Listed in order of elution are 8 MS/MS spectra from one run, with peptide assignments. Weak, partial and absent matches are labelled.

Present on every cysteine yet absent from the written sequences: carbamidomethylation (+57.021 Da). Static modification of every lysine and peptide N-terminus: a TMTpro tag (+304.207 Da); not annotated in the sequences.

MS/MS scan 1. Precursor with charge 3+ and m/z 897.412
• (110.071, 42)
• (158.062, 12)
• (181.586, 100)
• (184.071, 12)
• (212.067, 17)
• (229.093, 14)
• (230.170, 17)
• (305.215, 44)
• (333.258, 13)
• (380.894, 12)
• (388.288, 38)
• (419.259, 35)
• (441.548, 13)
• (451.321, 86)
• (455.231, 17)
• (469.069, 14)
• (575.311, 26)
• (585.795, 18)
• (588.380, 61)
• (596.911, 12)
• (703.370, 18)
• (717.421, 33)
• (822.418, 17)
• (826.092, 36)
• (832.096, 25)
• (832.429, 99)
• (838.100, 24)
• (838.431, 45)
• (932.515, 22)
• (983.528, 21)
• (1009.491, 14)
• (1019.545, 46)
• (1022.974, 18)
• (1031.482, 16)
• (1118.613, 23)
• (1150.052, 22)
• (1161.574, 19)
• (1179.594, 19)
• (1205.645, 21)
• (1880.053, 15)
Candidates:
1. NSS(ph)QHS(ph)VGSHSVSSQEHK	0.35
2. NSS(ph)QHSVGS(ph)HSVSSQEHK	0.25
3. NS(ph)SQHS(ph)VGSHSVSSQEHK	0.10
4. NSS(ph)QHSVGSHS(ph)VSSQEHK	0.10
Peak assignments, assuming the first:
451.321: y1
588.380: y2
1019.545: y6
305.215: whole tag
110.071: H immonium
419.259: b1
717.421: y3
575.311: b3-H3PO4
1118.613: y7
932.515: y5
1205.645: y8
703.370: b4-H3PO4

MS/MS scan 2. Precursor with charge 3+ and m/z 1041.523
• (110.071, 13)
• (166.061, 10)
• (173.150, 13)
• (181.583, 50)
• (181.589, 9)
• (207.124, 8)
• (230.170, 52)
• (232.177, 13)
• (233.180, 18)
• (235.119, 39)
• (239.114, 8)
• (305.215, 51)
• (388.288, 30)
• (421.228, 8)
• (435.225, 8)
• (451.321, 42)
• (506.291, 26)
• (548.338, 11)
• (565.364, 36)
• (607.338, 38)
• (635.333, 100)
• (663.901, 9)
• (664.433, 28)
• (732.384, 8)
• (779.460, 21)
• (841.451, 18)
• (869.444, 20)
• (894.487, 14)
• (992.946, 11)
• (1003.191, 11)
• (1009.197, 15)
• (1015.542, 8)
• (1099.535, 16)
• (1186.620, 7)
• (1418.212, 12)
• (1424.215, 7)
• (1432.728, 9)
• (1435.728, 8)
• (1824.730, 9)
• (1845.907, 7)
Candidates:
1. SNEPHTETNSS(ph)IDKDDVNK	0.40
2. SNEPHTETNS(ph)SIDKDDVNK	0.35
3. SNEPHTET(ph)NSSIDKDDVNK	0.15
Peak assignments, assuming the first:
635.333: b3
305.215: whole tag
451.321: y1
235.119: int PH
607.338: a3
565.364: y2
664.433: y3
506.291: b2
779.460: y4
869.444: b5
841.451: a5
1099.535: b7
894.487: y5
110.071: H immonium
548.338: y2-NH3
663.901: y6++
435.225: b5++
732.384: b4
239.114: int HT
207.124: int PH-CO

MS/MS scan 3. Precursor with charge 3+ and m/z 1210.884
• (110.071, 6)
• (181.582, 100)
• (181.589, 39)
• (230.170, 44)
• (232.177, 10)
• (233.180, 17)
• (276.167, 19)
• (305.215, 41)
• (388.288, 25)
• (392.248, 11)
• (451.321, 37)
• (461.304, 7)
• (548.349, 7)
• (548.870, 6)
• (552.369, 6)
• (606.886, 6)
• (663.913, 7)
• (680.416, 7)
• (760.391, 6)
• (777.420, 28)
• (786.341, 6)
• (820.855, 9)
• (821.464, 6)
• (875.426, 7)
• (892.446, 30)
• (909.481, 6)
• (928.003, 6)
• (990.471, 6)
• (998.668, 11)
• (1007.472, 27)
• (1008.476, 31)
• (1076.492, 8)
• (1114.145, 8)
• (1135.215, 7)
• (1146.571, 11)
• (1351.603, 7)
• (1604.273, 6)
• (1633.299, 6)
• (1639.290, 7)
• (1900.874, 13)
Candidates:
1. SRNDDDS(ph)S(ph)GEYGSVQDENDVNKK	0.25
2. SRNDDDS(ph)SGEYGS(ph)VQDENDVNKK	0.20
3. SRNDDDSS(ph)GEYGS(ph)VQDENDVNKK	0.15
4. SRNDDDS(ph)SGEY(ph)GSVQDENDVNKK	0.10
Peak assignments, assuming the first:
305.215: whole tag
451.321: y1
1008.476: b6 13C
892.446: b5
777.420: b4
1007.472: b6
392.248: b1
1076.492: b7-H3PO4
548.349: b2
875.426: b5-NH3
548.870: y4++
760.391: b4-NH3

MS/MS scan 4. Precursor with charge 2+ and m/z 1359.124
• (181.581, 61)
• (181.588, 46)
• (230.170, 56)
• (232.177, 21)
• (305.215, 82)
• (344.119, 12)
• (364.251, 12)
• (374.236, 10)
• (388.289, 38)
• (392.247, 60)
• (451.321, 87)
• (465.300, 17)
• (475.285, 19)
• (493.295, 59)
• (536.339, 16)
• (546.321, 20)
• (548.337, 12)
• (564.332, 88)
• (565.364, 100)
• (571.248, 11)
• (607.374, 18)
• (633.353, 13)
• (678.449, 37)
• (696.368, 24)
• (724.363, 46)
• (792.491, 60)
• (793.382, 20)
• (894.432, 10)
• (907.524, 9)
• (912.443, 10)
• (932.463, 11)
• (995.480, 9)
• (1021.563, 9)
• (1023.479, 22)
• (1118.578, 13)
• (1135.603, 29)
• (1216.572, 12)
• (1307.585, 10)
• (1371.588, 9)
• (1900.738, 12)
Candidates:
1. STACSTEM(ox)S(ph)NINNDNINK	0.75
2. STACS(ph)TEM(ox)SNINNDNINK	0.15
3. STACST(ph)EM(ox)SNINNDNINK	0.10
Peak assignments, assuming the first:
565.364: y2
564.332: b3
451.321: y1
305.215: whole tag
392.247: b1
792.491: y4
493.295: b2
724.363: b4
678.449: y3
1135.603: y7
696.368: a4
1023.479: b7-H2O
793.382: b5-H2O
546.321: b3-H2O
475.285: b2-H2O
465.300: a2
536.339: a3
1118.578: y7-NH3
548.337: y2-NH3
344.119: int NND
364.251: a1
894.432: b6-H2O
912.443: b6
907.524: y5
1021.563: y6
1371.588: b10-H3PO4

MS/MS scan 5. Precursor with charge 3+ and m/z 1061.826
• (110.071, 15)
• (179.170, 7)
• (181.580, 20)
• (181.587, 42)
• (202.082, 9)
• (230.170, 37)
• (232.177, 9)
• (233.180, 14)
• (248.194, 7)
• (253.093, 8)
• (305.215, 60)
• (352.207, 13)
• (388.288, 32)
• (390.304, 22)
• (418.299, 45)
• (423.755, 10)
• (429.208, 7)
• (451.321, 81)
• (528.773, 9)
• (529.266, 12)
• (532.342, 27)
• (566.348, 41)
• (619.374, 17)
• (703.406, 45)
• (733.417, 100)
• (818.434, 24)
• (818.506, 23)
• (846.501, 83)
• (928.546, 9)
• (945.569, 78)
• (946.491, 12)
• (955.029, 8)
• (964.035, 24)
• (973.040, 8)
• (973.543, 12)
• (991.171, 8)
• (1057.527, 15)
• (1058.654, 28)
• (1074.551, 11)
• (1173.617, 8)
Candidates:
1. INSNIVICNS(ph)NTS(ph)EVQQDHDK	0.50
2. INSNIVICNS(ph)NT(ph)SEVQQDHDK	0.25
3. INSNIVICNSNT(ph)S(ph)EVQQDHDK	0.25
Peak assignments, assuming the first:
733.417: b4
846.501: b5
451.321: y1
945.569: b6
305.215: whole tag
418.299: b1
703.406: y3
566.348: y2
1058.654: b7
532.342: b2
818.434: y4
818.506: a5
390.304: a1
619.374: b3
110.071: H immonium
1057.527: y6-NH3
352.207: y3++
946.491: y5
529.266: y6-NH3++
1074.551: y6
202.082: int NS
528.773: y6-H2O++
928.546: b6-NH3
253.093: int DH
1173.617: y7
429.208: int NSNI

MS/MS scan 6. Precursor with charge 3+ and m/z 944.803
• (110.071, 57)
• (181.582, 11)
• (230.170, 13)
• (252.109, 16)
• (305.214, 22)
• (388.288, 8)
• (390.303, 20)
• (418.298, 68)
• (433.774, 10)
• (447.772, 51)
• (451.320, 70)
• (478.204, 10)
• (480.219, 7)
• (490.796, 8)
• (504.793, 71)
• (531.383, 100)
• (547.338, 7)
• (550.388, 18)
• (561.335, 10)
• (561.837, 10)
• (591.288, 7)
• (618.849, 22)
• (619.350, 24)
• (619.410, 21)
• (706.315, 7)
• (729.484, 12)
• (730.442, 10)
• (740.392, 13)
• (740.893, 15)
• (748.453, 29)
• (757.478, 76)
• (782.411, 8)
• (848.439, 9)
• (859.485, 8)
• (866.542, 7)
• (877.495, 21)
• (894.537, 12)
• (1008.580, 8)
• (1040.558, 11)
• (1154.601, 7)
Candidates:
1. ILPEHNIDQDTNYEES(ph)VK	0.99
Peak assignments:
531.383: b2
757.478: b4
504.793: b6++
451.320: y1
418.298: b1
110.071: H immonium
447.772: b5++
748.453: y4-H3PO4
619.350: b8++ 13C
305.214: whole tag
618.849: b8++
877.495: y5-H3PO4
619.410: y3-H3PO4
390.303: a1
550.388: y2
252.109: int HN
740.893: b10++ 13C
740.392: b10++
894.537: b5
729.484: a4
1040.558: y6-H3PO4
478.204: int PEHN
561.837: b7++ 13C
561.335: b7++
1008.580: b6
1154.601: y7-H3PO4
591.288: int PEHNI
480.219: int HNID
706.315: int PEHNID
866.542: a5

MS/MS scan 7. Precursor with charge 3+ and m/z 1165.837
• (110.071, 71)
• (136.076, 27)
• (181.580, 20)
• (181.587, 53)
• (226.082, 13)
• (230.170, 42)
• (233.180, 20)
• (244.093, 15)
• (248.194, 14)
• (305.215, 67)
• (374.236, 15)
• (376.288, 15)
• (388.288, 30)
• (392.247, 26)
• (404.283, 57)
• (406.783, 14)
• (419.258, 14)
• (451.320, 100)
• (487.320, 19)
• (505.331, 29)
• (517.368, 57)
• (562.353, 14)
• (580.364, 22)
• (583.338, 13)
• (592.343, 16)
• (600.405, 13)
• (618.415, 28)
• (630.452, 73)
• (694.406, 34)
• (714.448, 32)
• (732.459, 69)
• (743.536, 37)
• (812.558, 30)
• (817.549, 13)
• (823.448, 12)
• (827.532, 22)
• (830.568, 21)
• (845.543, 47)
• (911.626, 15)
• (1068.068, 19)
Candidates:
1. SLINIHS(ph)NFTTEES(ph)CDDMNENEK	0.35
2. SLINIHS(ph)NFTT(ph)EESCDDMNENEK	0.20
3. SLINIHS(ph)NFT(ph)TEESCDDMNENEK	0.15
4. SLINIHSNFT(ph)TEES(ph)CDDMNENEK	0.10
Peak assignments, assuming the first:
451.320: y1
110.071: H immonium
732.459: b4
305.215: whole tag
845.543: b5
694.406: y3
714.448: b4-H2O
505.331: b2
618.415: b3
392.247: b1
827.532: b5-H2O
580.364: y2
487.320: b2-H2O
244.093: int NE
562.353: y2-H2O
817.549: a5
600.405: b3-H2O
583.338: b8-H3PO4++
226.082: int NE-H2O
823.448: y4

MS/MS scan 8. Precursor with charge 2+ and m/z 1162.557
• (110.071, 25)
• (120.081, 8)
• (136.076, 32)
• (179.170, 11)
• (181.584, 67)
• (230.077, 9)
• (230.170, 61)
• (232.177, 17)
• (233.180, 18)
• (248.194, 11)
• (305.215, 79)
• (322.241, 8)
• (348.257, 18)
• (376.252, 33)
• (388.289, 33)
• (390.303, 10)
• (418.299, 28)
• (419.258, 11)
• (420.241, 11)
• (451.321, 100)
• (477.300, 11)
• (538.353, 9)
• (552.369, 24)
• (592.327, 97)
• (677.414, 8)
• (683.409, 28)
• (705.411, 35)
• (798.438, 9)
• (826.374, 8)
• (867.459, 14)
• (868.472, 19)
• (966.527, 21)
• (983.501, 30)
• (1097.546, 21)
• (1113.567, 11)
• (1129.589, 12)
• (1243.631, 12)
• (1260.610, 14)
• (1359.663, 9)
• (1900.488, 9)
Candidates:
1. ATDLYDNYVS(ph)DMTK	0.99
Peak assignments:
451.321: y1
592.327: b3
305.215: whole tag
705.411: b4
376.252: b1
136.076: Y immonium
983.501: b6
683.409: y3
552.369: y2
966.527: y6-H3PO4
1097.546: b7
868.472: b5
348.257: a1
867.459: y5-H3PO4
1260.610: b8
1243.631: y8-H3PO4
1129.589: y7-H3PO4
477.300: b2
1113.567: precursor-H3PO4++
230.077: int DN
798.438: y4
677.414: a4

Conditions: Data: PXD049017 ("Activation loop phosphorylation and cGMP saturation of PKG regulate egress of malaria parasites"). Sample: Plasmodium falciparum 3D7. The study examines how stimulation loop phosphorylation (T695) and cGMP binding regulate the Plasmodium falciparum cGMP-dependent protein kinase PKG during egress. Schizonts from a PKG-GFP control line and rapamycin-treated T695A and T695E mutant lines were synchronised with compound 2, released for 15 minutes, and profiled by TMTpro 18-plex phosphoproteomics. All conditions are mixed in each run. Saponin-lysed schizonts, urea extraction, LysC/trypsin digestion, TMTpro 18-plex labelling, SMOAC (TiO2 and Fe-NTA) phosphopeptide enrichment, high-pH reversed-phase fractionation; nanoLC on 50 cm EASY-Spray column, Orbitrap DDA with HCD MS2 and SPS MS3. Sample conditions: strain: 3D7; material: schizonts; treatment: compound 2 for 2 h then washout for 15 min; extract: phosphopeptides (SMOAC TiO2 and Fe-NTA), high pH reversed-phase fraction; tmt mix: PKG-GFP control, pkg T695A and pkg T695E lines (rapamycin treated), 3 biological x 2 technical replicates; fraction: 4. The protease used was trypsin. Measured on Orbitrap Eclipse (HCD).